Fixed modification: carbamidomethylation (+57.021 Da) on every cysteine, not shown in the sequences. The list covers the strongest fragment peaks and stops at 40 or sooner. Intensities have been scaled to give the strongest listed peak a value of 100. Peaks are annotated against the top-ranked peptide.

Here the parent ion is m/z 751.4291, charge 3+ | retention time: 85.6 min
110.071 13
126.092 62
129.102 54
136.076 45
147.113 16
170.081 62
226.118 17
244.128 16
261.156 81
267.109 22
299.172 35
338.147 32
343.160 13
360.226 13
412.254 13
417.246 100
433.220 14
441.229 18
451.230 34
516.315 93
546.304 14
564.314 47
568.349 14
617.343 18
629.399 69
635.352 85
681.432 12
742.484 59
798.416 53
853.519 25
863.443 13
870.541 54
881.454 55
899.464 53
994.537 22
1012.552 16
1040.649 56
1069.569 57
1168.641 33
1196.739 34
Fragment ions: 110.071 imm H | 129.102 y1-H2O+ | 136.076 imm Y | 147.113 y1+ | 226.118 b4++ | 244.128 y2-NH3+ | 261.156 y2+ | 267.109 b2+ | 338.147 b3+ | 343.160 internal-K[Malonyl]Q | 360.226 y3+ | 417.246 y4+ | 433.220 b4-H2O+ | 441.229 b8-H2O++ | 451.230 b4+ | 516.315 y5+ | 546.304 b5-H2O+ | 564.314 b5+ | 617.343 b6-H2O+ | 629.399 y6+ | 635.352 b6+ | 742.484 y7+ | 798.416 b7+ | 853.519 y8-NH3+ | 870.541 y8+ | 881.454 b8-H2O+ | 899.464 b8+ | 994.537 b9-H2O+ | 1012.552 b9+ | 1069.569 b10+ | 1168.641 b11+
Suggested sequence: EHALLAYTLGVK[Malonyl]QLIVGVNK - very high, 99%
Mods: malonylation on K12 | Formula: C103H170N26O30 | Monoisotopic mass: 2251.2576 Da | Mass error: +3.5 ppm | Share of listed intensity explained: 80% | Backbone bonds with an ion: 18 of 19 | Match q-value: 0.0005 | Measured neutral mass: 2251.265 Da | Order taken from the database: E1-H2

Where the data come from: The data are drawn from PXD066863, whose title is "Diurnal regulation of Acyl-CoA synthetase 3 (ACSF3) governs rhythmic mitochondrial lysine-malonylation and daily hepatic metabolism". The biological source of the sample is Mus musculus. Experimental condition: material: liver; genotype: Acsf3 knockdown (sh-Acsf3); time: 21 hour; extract: anti-malonyl-lysine antibody enrichment; spike-in: heavy SILAC liver reference mix. Enzyme: trypsin. MS instrument: Orbitrap Exploris 480 | fragmentation: HCD.